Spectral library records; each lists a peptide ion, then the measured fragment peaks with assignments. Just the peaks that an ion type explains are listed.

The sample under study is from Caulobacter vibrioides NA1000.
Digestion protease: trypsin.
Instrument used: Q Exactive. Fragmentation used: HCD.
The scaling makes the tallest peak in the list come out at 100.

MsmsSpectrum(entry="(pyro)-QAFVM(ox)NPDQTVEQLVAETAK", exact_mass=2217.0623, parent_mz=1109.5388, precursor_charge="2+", data=[(201.124,4,"y2-NH3"),(218.150,10,"y2"),(230.113,9,"internal-QT"),(234.090,6,"internal-M(ox)N-CO"),(247.110,7,"internal-VM(ox)"),(262.085,54,"internal-M(ox)N"),(319.197,39,"y3"),(330.144,24,"b3"),(341.145,21,"internal-PDQ"),(361.154,23,"internal-VM(ox)N"),(394.180,9,"internal-FVM(ox)"),(401.218,54,"a4"),(429.213,96,"b4"),(448.241,29,"y4"),(519.276,80,"y5"),(576.244,54,"b5"),(618.347,32,"y6"),(626.297,8,"b6-CH4SO"),(690.291,20,"b6"),(731.427,26,"y7"),(764.896,9,"y14++"),(859.490,16,"y8"),(886.917,9,"y16-NH3++"),(988.533,51,"y9"),(1087.601,28,"y10"),(1188.643,32,"y11"),(1316.705,9,"y12"),(1510.755,10,"y14-H2O"),(1511.765,10,"y14-NH3"),(1528.783,100,"y14"),(1642.833,29,"y15"),(1643.838,33,"y15 iso1")])
Confidence: 0.99